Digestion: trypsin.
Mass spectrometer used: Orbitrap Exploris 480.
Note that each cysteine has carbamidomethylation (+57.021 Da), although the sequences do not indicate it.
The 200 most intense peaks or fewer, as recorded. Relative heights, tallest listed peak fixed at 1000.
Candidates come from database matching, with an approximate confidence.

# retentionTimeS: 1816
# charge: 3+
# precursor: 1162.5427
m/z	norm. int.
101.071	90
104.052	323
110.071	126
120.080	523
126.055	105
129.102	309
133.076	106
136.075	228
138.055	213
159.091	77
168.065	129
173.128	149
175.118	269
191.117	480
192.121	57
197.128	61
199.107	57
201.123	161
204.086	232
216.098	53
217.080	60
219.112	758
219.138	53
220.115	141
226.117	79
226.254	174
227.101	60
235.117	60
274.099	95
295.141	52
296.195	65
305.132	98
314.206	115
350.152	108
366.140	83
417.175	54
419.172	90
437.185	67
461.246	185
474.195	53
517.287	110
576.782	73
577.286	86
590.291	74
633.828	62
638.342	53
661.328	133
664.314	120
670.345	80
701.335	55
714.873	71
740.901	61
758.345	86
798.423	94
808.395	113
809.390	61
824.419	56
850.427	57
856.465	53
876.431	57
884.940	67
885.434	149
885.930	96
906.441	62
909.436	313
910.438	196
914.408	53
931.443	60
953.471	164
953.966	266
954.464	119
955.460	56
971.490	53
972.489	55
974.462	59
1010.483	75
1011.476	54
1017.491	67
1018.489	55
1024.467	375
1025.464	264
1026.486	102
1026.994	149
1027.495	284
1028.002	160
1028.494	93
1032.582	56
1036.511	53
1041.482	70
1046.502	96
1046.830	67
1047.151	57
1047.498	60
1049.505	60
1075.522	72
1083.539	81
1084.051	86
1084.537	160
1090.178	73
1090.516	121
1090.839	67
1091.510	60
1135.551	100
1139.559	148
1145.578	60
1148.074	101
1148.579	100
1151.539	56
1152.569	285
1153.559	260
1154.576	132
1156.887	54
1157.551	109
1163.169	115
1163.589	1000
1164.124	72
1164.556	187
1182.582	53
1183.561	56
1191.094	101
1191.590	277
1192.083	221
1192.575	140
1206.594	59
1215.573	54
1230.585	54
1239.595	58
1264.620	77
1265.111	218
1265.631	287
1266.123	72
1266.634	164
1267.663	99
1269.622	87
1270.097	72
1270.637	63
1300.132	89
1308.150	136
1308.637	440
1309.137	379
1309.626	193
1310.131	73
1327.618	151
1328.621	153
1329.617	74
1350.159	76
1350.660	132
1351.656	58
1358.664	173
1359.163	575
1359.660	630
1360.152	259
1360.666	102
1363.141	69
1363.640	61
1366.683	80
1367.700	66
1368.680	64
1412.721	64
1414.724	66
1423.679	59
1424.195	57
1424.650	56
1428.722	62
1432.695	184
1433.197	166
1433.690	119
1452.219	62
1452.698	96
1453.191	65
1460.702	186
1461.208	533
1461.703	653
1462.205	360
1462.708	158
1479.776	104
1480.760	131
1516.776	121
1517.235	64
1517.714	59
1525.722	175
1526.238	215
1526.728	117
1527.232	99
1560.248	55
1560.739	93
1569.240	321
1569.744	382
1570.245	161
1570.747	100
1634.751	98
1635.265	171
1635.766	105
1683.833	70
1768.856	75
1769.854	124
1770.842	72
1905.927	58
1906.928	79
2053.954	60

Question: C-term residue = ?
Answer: Residue: arginine (R).

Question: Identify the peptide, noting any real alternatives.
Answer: AFMSEGFTSFSQIFHSSDLTIKDTFAEASQR (good)

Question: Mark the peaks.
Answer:
imm Q: 101.071
imm M: 104.052
imm H: 110.071
imm F: 120.080
y1+: 175.118
a2+: 191.117
a2+ M+1: 192.121
b2+: 219.112
b2+ M+1: 220.115
b3+: 350.152
b4-H2O+: 419.172
b4+: 437.185
y4+: 461.246
y10++: 576.782
y10++ M+1: 577.286
y5+: 590.291
y6+: 661.328
y7+: 808.395
y16-NH3++: 876.431
y16++: 884.940
y8+: 909.436
y8+ M+1: 910.438
y17++: 953.471
y17++ M+1: 953.966
y17++ M+2: 954.464
y9+: 1024.467
y9+ M+1: 1025.464
y18++: 1026.994
y18++ M+1: 1027.495
y18++ M+2: 1028.002
y19++: 1083.539
y10-NH3+: 1135.551
y10+: 1152.569
precursor-NH3+++: 1156.887
y21-NH3++: 1182.582
y21++: 1191.094
y21++ M+1: 1191.590
y21++ M+2: 1192.083
y21++ M+3: 1192.575
y22++: 1264.620
y11+: 1265.631
y11+ M+1: 1266.634
y23++: 1308.150
y24-NH3++: 1350.159
y24-NH3++ M+1: 1350.660
y24++: 1358.664
y12+: 1366.683
y25-NH3++: 1423.679
y26-NH3++: 1452.219
y26++: 1460.702
y26++ M+1: 1461.208
y26++ M+2: 1461.703
y26++ M+3: 1462.205
y13+: 1479.776
y28-NH3++: 1560.248
y28-NH3++ M+1: 1560.739
y16+: 1768.856
y16+ M+1: 1769.854
y16+ M+2: 1770.842
y17+: 1905.927
y17+ M+1: 1906.928